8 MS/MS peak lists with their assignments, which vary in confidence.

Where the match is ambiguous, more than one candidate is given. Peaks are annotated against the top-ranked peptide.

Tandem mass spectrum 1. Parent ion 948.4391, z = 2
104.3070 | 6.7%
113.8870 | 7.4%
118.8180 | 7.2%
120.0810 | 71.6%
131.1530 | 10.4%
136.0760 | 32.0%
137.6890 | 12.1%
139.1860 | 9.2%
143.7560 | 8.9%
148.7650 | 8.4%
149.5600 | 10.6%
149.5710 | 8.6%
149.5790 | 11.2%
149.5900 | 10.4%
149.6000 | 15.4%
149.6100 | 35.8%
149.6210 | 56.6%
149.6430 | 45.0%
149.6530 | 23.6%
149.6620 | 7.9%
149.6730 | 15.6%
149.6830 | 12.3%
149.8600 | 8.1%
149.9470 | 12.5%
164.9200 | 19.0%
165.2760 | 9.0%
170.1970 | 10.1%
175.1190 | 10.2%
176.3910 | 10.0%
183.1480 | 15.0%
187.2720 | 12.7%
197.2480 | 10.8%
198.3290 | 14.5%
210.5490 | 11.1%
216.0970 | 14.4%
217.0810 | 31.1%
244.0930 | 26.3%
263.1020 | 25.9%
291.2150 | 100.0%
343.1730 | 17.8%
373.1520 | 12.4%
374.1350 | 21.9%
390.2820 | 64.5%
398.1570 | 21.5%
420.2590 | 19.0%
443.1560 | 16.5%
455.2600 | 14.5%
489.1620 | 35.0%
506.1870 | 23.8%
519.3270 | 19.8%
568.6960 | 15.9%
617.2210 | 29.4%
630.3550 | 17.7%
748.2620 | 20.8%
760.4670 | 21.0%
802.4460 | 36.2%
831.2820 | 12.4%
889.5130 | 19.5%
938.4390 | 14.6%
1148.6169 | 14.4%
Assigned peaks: no ion series assigned
Top hit: none found

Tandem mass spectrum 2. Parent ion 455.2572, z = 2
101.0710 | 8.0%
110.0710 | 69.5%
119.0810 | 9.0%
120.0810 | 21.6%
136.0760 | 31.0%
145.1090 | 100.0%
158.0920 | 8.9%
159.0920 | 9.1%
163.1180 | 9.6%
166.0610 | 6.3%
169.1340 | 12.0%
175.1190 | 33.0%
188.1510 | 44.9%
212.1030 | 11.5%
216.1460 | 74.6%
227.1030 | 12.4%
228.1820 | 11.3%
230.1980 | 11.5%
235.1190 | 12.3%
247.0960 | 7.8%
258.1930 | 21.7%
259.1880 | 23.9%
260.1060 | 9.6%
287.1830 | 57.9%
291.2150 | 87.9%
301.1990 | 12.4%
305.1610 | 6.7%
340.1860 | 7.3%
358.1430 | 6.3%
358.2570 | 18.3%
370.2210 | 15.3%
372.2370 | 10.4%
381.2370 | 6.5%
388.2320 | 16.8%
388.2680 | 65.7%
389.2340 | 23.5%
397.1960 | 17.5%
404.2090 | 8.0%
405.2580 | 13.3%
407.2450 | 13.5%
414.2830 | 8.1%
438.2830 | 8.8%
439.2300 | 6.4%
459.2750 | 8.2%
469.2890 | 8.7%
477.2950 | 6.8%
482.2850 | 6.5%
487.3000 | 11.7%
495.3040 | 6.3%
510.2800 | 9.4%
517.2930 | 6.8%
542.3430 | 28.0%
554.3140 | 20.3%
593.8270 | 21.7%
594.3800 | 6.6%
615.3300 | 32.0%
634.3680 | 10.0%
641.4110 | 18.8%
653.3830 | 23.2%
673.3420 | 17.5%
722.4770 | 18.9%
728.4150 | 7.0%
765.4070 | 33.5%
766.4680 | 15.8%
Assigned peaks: 120.0810 [imm. F]; 145.1090 [tag ion]; 158.0920 [y1-NH3+]; 175.1190 [y1+]; 305.1610 [y2-NH3+]; 358.2570 [a3+]; 517.2930 [b4+]
Top hit: [+144.1021]-GALMAFR
P(correct): 35%

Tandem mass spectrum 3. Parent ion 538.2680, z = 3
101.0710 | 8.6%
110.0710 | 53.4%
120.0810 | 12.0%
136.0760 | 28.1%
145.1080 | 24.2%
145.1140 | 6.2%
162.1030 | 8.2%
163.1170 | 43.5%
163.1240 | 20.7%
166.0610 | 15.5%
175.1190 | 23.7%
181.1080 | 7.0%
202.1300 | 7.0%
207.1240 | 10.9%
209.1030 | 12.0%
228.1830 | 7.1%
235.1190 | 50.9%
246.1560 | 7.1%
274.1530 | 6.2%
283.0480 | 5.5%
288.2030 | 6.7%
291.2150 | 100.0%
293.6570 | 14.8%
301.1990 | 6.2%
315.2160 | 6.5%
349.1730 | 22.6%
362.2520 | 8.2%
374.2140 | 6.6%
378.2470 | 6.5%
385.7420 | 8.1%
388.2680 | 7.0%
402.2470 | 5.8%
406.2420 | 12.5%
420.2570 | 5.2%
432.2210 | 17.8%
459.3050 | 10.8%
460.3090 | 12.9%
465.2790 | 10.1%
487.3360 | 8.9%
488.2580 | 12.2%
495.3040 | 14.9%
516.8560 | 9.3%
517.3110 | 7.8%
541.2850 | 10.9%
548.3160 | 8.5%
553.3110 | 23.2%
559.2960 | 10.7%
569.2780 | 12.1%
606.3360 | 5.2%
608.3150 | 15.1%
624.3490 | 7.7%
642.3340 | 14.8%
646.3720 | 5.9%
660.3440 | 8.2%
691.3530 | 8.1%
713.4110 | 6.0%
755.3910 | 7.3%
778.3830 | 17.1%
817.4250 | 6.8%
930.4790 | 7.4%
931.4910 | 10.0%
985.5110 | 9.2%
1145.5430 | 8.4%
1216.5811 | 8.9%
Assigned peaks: no ion series assigned
Top hit: not identified

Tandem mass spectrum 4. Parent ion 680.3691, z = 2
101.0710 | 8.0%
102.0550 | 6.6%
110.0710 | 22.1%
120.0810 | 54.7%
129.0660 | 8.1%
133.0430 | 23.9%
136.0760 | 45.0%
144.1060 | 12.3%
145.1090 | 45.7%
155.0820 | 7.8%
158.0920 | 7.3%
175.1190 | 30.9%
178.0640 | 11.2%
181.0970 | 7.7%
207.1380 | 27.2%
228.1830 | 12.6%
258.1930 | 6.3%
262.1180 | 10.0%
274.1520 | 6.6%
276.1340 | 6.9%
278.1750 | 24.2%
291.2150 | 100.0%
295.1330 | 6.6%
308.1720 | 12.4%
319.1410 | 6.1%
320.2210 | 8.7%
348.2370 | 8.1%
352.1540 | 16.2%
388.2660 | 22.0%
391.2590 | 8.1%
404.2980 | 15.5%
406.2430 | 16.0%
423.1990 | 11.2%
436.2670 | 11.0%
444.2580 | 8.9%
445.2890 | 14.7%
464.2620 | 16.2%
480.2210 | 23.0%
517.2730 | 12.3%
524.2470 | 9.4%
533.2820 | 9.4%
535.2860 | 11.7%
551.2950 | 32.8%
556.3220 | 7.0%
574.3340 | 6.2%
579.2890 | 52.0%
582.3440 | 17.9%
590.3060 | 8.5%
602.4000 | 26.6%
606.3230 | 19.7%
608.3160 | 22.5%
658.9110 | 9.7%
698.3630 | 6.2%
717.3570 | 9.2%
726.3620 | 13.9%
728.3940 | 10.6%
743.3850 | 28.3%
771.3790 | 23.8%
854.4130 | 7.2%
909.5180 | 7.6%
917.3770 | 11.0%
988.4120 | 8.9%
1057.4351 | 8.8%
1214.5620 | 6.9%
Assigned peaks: no ion series assigned
Top hit: no confident match

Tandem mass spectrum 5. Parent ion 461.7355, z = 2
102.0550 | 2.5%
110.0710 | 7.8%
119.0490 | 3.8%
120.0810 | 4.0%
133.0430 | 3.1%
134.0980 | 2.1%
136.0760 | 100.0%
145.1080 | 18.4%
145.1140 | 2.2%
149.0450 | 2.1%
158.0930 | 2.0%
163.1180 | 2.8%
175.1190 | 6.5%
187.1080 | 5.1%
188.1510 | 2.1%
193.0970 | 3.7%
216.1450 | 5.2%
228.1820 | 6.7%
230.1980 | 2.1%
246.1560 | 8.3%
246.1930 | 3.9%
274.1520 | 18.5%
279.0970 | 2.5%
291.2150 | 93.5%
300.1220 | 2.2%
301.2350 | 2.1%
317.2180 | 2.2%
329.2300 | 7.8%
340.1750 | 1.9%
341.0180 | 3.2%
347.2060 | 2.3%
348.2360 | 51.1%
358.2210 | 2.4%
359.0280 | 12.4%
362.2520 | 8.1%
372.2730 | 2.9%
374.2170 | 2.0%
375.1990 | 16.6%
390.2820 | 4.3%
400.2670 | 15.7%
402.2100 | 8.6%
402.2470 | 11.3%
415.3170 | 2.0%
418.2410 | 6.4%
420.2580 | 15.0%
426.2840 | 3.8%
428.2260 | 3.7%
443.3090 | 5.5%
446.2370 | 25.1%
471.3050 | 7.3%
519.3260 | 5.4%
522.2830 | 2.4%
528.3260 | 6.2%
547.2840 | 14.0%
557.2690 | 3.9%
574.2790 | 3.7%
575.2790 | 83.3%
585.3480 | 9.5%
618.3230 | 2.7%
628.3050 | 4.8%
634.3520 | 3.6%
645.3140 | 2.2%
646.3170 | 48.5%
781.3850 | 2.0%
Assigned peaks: no ion series assigned
Top hit: no confident match

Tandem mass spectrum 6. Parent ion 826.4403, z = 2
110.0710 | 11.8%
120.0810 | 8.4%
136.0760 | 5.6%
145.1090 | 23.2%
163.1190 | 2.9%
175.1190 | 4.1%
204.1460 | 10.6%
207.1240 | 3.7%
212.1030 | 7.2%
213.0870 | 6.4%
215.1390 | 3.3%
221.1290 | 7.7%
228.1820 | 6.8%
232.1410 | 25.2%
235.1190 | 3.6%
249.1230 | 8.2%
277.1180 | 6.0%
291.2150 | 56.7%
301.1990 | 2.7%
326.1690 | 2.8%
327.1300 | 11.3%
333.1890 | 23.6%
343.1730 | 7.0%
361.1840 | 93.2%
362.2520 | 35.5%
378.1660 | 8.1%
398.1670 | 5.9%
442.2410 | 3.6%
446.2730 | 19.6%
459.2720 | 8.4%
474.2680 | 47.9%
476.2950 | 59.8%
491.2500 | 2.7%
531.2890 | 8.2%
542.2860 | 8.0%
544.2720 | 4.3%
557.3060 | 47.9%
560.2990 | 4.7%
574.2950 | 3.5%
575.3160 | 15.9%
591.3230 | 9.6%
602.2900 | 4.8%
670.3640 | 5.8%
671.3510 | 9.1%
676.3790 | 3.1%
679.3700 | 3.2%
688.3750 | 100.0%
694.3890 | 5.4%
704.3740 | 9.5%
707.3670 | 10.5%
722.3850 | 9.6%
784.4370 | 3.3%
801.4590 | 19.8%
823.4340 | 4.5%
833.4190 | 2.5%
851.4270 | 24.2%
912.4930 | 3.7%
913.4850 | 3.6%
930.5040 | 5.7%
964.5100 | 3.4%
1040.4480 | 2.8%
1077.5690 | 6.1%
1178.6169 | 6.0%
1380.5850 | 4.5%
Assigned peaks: no ion series assigned
Top hit: no confident match

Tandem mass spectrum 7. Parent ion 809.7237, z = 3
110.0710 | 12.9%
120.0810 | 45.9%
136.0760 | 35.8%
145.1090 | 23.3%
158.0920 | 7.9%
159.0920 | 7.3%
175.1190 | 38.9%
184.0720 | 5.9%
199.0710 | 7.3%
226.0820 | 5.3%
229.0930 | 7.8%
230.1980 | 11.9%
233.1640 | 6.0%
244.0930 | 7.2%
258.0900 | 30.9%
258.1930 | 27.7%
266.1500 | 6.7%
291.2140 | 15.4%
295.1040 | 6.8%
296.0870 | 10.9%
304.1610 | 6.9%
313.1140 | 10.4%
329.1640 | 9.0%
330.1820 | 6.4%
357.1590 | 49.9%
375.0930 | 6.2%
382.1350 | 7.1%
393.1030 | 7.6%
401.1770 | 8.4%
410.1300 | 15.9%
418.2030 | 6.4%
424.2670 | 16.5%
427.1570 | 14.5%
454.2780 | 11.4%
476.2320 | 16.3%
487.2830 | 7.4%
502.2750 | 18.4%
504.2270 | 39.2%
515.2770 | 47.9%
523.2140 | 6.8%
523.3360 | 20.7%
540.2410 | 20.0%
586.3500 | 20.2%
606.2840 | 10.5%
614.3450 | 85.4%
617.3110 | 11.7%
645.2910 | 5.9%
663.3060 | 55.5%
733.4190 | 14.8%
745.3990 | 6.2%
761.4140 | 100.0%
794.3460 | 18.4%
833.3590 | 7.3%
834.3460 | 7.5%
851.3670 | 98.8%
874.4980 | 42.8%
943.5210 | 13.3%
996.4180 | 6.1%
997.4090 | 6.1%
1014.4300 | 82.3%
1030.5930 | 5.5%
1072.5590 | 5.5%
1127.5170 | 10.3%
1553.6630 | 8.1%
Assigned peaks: no ion series assigned
Top hit: no reliable match

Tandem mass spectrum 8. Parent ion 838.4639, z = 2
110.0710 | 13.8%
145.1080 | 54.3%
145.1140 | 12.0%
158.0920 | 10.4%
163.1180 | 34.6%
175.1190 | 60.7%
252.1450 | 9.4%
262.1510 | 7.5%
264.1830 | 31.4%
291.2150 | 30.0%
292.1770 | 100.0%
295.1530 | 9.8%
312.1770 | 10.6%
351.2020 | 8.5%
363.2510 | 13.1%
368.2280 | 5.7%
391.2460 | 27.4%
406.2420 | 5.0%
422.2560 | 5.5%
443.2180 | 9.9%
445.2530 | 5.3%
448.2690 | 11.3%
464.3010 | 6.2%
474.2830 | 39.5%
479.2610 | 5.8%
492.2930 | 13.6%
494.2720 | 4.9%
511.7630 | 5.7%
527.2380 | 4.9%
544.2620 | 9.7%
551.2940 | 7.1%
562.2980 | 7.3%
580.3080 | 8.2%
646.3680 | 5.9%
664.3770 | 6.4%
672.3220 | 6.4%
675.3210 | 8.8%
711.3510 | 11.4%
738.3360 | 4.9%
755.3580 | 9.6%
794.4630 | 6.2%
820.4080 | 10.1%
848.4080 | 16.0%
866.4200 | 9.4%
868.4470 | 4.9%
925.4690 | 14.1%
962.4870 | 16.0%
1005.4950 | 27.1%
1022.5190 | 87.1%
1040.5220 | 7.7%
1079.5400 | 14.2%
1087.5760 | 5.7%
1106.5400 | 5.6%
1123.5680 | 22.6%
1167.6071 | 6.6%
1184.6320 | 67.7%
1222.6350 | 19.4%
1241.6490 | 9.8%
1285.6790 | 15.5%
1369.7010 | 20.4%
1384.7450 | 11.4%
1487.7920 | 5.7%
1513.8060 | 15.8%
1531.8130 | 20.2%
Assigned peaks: no ion series assigned
Top hit: not identified

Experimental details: Sampled organism(s): Mus musculus. Pooled sperm proteins reduced with DTT, alkylated with iodoacetamide, trypsin digested overnight, iTRAQ labelled; analysed on a Q Exactive. Recorded for this sample: material: sperm; itraq mix: Cmtm4 knockout and wild type. For digestion, trypsin was used. Run on Q Exactive.